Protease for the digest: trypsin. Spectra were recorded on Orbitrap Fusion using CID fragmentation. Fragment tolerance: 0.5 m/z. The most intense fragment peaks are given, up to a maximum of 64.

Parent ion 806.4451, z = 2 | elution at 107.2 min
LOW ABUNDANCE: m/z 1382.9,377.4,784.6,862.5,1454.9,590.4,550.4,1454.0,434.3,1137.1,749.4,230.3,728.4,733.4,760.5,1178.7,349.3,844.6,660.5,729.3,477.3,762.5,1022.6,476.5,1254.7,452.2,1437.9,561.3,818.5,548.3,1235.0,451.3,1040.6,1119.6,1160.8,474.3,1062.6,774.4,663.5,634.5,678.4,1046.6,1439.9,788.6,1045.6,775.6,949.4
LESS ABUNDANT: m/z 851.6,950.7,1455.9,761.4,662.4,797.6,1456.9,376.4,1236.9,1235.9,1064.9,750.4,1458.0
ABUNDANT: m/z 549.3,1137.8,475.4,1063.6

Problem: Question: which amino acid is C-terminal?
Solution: Lysine, i.e. K.

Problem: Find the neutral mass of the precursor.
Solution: Evaluating 2 × (m/z − 1.00728) gives 1610.876 Da.

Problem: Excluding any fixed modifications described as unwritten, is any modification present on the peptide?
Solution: Yes. The peptide carries the following: a TMT 6/10/11-plex tag on the N-terminus, carbamidomethylation on C7 and a TMT 6/10/11-plex tag on K10.

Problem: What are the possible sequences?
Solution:
1. [+229.1629]-FGDIVTC[+57.0215]DVK[+229.1629] (prob. 99%)

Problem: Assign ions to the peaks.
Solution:
m/z 349.3: a1
m/z 376.4: y1
m/z 434.3: b2
m/z 475.4: y2
m/z 476.5: y2 isotope
m/z 549.3: b3
m/z 550.4: b3 isotope
m/z 590.4: y3
m/z 662.4: b4
m/z 663.5: b4 isotope
m/z 750.4: y4
m/z 761.4: b5
m/z 762.5: b5 isotope
m/z 797.6: precursor-H2O^2+
m/z 844.6: b6-H2O
m/z 851.6: y5
m/z 862.5: b6
m/z 950.7: y6
m/z 1022.6: b7
m/z 1045.6: y7-H2O
m/z 1063.6: y7
m/z 1119.6: b8-H2O
m/z 1137.8: b8
m/z 1160.8: y8-H2O
m/z 1178.7: y8
m/z 1235.9: y9
m/z 1236.9: b9

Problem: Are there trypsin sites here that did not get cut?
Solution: None.

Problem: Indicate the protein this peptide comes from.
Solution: Serine/arginine-rich splicing factor RS2Z32 (PAPYR_9212, A0ABQ8U912), residues 26 to 35.

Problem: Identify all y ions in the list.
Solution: y1, y2, y3, y4, y5, y6, y7, y8 and y9.

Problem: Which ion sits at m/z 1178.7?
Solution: Assignment for m/z 1178.7: y8, i.e. the last 8 residues (DIVTCDVK), charge 1+.